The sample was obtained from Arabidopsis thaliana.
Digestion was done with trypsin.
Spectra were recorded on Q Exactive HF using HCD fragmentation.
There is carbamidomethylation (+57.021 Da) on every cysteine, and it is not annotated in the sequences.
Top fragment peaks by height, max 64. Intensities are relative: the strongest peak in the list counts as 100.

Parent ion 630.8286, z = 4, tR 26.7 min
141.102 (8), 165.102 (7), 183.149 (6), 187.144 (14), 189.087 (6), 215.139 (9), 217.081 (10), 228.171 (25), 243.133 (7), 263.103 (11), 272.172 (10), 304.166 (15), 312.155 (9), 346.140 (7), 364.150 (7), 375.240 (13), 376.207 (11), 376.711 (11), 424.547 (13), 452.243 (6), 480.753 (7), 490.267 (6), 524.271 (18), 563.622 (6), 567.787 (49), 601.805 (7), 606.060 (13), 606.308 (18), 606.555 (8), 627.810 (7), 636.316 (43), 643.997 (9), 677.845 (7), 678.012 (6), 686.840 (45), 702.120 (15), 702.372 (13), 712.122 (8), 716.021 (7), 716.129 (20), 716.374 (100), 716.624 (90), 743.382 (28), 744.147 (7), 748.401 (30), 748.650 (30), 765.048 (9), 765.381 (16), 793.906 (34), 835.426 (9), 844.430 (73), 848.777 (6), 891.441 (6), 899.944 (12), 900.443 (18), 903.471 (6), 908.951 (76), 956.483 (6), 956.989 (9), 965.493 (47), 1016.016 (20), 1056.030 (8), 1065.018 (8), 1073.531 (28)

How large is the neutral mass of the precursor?
By the relation M = (m/z − 1.00728) × 4, M is 2519.285 Da.

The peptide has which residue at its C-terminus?
The residue is arginine (R).

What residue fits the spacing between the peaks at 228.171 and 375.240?
A gap of 147.069 fits phenylalanine (F), residue mass 147.068.

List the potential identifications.
VKFN[Deamidated]TLETTLTHSSGPASYGRPR (98%)

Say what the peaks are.
187.14 is int. TL-CO, 189.09 is int. N[Deamidated]T-CO, 215.14 is int. TL, 217.08 is int. N[Deamidated]T, 228.17 is b2, 243.13 is int. LE, 263.10 is int. FN[Deamidated], 272.17 is y2, 346.14 is int. FN[Deamidated]T-H2O, 364.15 is int. FN[Deamidated]T, 375.24 is b3, 424.55 is y12(3+), 452.24 is y8(2+), 480.75 is y9(2+), 490.27 is b4, 524.27 is y10(2+), 567.79 is y11(2+), 606.06 is y22(4+), 606.31 is y17(3+), 636.32 is y12(2+), 644.00 is y18(3+), 686.84 is y13(2+), 716.02 is y20(3+), 743.38 is y14(2+), 765.05 is y21(3+), 765.38 is y21(3+) isotope, 793.91 is y15(2+), 835.43 is y16-H2O(2+), 844.43 is y16(2+), 899.94 is y17-H2O(2+), 900.44 is y17-NH3(2+), 908.95 is y17(2+), 956.48 is y18-H2O(2+), 956.99 is y18-NH3(2+), 965.49 is y18(2+), 1016.02 is y19(2+), 1065.02 is y20-NH3(2+), 1073.53 is y20(2+)